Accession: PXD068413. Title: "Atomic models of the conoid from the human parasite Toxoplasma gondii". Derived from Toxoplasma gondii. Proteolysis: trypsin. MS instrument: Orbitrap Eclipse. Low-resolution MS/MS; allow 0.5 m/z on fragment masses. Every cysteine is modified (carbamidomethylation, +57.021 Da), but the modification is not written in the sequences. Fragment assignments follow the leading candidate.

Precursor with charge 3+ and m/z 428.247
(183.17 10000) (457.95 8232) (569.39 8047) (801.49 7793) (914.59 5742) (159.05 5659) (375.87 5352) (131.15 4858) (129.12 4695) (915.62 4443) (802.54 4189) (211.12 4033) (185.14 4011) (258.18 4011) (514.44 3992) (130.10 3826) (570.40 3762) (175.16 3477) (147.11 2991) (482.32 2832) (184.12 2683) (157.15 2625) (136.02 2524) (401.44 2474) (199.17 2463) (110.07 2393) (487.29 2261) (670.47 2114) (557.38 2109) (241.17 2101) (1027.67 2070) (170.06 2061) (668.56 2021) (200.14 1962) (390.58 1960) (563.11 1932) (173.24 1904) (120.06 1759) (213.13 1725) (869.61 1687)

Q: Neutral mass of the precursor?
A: 1281.719 Da [(m/z − 1.00728) × 3].

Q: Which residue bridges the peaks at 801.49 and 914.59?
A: The observed gap, 113.10, agrees with the residue mass of leucine or isoleucine (L/I), 113.08.

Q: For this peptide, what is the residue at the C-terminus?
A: K = lysine.

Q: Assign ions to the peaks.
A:
y1 +K 147.11
y4 +PGW 487.29
y7 +SAR 801.49
y7^2+ 401.44
y8 +L 914.59
y8^2+ 457.95
y9 +L 1027.67
y9^2+ 514.44
y10^2+ +P 563.11
y10^3+ 375.87
b5 482.32
b6 +S 569.39
y1-18 129.12
a2 131.15
b6 isotope 570.40
y7 isotope 802.54

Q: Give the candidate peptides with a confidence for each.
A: ASPLLSARPGWK - almost certain, 99%

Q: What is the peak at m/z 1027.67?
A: Ion y9 is the peak at m/z 1027.67: the last 9 residues (LLSARPGWK), charge 1+.

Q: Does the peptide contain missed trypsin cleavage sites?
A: No, none.